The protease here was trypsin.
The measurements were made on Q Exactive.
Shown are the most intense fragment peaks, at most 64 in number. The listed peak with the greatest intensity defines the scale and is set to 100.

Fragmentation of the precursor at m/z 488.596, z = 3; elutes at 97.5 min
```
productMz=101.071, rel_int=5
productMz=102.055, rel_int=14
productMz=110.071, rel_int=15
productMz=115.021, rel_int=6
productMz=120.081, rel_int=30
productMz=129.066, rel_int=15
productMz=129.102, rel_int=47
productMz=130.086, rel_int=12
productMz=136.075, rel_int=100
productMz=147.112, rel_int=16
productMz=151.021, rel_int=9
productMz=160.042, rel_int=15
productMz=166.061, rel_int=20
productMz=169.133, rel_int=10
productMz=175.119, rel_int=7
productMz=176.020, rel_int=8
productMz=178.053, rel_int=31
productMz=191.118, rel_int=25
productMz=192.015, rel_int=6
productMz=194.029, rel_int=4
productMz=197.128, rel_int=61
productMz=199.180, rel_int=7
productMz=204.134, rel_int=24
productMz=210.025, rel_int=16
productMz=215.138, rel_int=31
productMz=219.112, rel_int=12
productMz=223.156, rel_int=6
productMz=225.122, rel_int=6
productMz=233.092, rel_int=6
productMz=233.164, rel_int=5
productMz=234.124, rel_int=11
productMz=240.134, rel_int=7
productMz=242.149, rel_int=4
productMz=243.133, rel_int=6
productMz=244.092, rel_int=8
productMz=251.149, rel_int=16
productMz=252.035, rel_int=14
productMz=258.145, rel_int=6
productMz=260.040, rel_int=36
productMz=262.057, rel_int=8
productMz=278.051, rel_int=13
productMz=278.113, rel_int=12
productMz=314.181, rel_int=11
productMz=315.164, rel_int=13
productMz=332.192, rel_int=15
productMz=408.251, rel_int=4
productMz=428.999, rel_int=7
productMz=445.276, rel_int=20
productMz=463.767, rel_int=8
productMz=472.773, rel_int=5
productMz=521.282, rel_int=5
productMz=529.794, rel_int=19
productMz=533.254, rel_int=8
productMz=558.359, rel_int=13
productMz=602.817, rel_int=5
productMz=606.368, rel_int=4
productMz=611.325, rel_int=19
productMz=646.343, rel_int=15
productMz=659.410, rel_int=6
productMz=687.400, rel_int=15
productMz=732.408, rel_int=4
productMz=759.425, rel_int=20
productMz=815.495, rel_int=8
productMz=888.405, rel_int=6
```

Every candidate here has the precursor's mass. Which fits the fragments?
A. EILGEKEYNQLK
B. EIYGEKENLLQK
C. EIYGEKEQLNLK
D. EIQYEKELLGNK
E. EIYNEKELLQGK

Candidate E, EIYNEKELLQGK. b and y ion matches: 3 for A, 4 for B, 4 for C, 3 for D and 12 for E.

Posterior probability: 0.99
Matched peaks: imm. Q (101.071) | a1 (102.055) | y1-H2O (129.102) | y1-NH3 (130.086) | imm. Y (136.075) | y1 (147.112) | y2 (204.134) | a2 (215.138) | b2-H2O (225.122) | b2 (243.133) | y3-H2O (314.181) | y3-NH3 (315.164) | y3 (332.192) | y7++ (408.251) | y4 (445.276) | y8-H2O++ (463.767) | y8++ (472.773) | y9-NH3++ (521.282) | y9++ (529.794) | y5 (558.359) | y10-NH3++ (602.817) | y10++ (611.325) | y6 (687.400) | y7 (815.495) | b7-H2O (888.405)